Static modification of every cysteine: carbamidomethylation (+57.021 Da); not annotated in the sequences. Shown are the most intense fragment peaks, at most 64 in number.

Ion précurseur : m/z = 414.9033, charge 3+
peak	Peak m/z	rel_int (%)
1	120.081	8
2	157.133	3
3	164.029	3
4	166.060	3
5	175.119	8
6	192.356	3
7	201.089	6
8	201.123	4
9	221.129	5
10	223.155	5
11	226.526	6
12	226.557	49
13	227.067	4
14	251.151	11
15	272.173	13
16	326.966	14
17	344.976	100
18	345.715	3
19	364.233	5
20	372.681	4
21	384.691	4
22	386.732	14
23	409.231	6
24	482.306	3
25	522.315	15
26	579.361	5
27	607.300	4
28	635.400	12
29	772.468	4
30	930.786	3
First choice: EDIIHLIHPR [very high]
Precursor mass error: +0.0 ppm | Share of listed intensity explained: 25% | Cleavages seen: 6 of 9 | Observed mass: 1241.688 Da | Order taken from the database: E1-I4
Annotated peaks:
175.119,y1
272.173,y2
409.231,y3
522.315,y4
635.400,y5
772.468,y6
386.732,y6 2+
227.067,b2-H2O
364.233,internal-IIH

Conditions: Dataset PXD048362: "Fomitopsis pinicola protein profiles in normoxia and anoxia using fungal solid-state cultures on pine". The sample was prepared from Fomitopsis pinicola. Protein cleavage by trypsin. The mass spectrometer used for acquisition was Orbitrap Exploris 480.